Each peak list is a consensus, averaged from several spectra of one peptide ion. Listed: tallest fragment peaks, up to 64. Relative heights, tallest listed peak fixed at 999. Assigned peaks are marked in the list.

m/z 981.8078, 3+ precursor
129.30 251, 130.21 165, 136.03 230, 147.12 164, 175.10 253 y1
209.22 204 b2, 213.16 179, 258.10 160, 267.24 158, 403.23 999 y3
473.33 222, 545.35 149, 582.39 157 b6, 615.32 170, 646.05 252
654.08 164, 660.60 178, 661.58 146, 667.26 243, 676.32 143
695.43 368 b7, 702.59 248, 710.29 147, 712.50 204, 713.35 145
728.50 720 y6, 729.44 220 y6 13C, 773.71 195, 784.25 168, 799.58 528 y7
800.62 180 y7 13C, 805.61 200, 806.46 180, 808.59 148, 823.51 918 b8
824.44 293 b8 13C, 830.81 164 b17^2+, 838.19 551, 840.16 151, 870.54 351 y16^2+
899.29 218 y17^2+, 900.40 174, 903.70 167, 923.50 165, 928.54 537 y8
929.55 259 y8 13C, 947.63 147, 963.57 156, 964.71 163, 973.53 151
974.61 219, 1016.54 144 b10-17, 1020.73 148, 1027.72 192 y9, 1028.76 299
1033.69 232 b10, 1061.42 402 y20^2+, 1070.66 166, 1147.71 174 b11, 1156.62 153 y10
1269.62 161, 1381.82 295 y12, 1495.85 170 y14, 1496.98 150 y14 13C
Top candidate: AHNTSALQPINGPM(ox)GGPQEVEAPLDPMR
Posterior probability: 0.99
Other candidates: nothing close
Modifications: oxidation on M14; Matched intensity: 53%

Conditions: Organism: Zea mays. The data were collected using HCD fragmentation. Fragment masses are of low resolution, good to about 0.5 m/z.